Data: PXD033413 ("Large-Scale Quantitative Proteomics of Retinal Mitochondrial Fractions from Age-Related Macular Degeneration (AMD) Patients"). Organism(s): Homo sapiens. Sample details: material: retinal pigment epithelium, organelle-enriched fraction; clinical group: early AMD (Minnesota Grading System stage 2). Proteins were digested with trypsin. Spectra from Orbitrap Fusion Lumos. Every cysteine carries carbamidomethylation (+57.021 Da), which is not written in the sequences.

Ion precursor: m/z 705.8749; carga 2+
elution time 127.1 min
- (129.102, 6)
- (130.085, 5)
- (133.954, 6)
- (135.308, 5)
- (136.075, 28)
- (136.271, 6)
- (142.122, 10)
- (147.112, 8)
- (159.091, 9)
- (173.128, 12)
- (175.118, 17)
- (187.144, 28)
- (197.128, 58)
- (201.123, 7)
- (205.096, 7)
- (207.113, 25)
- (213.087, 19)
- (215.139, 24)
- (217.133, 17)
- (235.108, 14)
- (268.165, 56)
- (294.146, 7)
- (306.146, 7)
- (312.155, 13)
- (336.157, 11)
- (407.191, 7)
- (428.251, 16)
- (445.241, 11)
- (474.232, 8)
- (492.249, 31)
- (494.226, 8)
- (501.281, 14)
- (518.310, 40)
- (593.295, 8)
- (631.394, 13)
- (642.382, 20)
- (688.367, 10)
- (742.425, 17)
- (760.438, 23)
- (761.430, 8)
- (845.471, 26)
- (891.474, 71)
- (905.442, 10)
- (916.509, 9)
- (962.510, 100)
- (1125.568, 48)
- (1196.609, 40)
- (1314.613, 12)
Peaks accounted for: 175.118 y1+ +R, 518.310 y4+ +PFV, 631.394 y5+ +I, 760.438 y6+ +T[+27.9949], 891.474 y7+ +M, 962.510 y8+ +A, 1125.568 y9+ +Y, 1196.609 y10+ +A, 215.139 b2+ +LT, 501.281 y4-NH3+, 742.425 y6-H2O+, 197.128 b2-H2O+, 268.165 b3-H2O+, 187.144 a2+, 207.113 internal AY-CO, 235.108 internal AY, 306.146 internal AYA, 336.157 internal TAY, 407.191 internal TAYA, 136.075 imm. Y
Best match: LTAYAMT[+27.9949]IPFVR (very likely)
PTMs: formylation on T7
Chemical formula: C66H103N15O17S
Monoisotopic mass: 1409.7377 Da
Precursor error: -1.7 ppm
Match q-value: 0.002
Protein match: Trifunctional enzyme subunit alpha, mitochondrial (HADHA, P40939)
Residues: 268-279
Stretches of unproven order: L1-T2, P9-V11